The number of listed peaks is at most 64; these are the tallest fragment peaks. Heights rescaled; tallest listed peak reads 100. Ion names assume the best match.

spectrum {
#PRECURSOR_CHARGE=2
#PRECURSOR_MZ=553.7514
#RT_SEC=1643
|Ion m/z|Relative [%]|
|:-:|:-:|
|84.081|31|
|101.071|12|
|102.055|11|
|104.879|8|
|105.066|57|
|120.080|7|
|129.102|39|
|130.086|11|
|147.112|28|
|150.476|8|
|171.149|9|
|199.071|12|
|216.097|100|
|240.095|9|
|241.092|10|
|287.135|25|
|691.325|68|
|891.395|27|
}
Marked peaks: {"84.081": "Imm-K-NH3", "101.071": "Imm-Q", "102.055": "Imm-E", "129.102": "y1-H2O", "130.086": "y1-NH3", "147.112": "y1", "199.071": "b2-NH3", "216.097": "b2", "287.135": "b3", "691.325": "y7"}
Interpretation: SQAEPSSDSAK
How sure: 90%
Modifications: none; Precursor error: -0.5 ppm; Bond coverage: 4 of 10

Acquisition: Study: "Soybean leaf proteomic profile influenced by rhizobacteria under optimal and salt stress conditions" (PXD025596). Organism: Glycine max. Recorded for this sample: material: leaf; setting: growth chamber, vermiculite; time: 28 days after planting. Proteins were subjected to digestion with trypsin. The measurements were made on Q Exactive HF.